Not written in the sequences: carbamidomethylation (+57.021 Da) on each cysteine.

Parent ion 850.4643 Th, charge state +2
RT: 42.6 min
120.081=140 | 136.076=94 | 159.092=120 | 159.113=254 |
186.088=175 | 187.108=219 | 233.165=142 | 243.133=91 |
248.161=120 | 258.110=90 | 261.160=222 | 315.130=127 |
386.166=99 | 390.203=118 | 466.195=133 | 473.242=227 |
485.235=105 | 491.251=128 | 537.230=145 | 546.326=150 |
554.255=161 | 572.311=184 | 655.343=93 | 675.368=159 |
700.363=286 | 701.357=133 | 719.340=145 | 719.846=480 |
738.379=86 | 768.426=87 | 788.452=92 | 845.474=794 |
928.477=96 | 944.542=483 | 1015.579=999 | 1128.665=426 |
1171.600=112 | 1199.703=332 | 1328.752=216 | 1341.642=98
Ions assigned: 248.161 (y2 +TK); 546.326 (y5 +NAI); 675.368 (y6 +E); 788.452 (y7 +I); 845.474 (y8 +G); 944.542 (y9 +V); 1015.579 (y10 +A); 1128.665 (y11 +I); 1199.703 (y12 +A); 1328.752 (y13 +E); 187.108 (b2 +SV); 554.255 (b6-H2O); 738.379 (b8-H2O); 159.113 (a2); 186.088 (GQ internal); 243.133 (IE internal); 258.110 (QE internal); 315.130 (GQE internal); 386.166 (GQEA internal)
ID: SVGQEAIAVGIENAITK, 0.99
Modifications: none | Calculated mass: 1698.9152 Da | Cleavages seen: 11 of 16 | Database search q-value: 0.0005 | Taxon: Saccharomyces cerevisiae | Precursor neutral mass: 1698.914 Da | Termini: one end was not made by the enzyme

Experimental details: Sample organism: Saccharomyces cerevisiae. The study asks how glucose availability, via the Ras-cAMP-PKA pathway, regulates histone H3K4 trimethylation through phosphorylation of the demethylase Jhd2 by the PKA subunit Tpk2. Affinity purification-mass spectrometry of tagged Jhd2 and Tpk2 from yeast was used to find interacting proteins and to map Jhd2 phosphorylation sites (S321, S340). Digest: trypsin. The mass spectrometer used was Q Exactive HF, with HCD as the fragmentation method.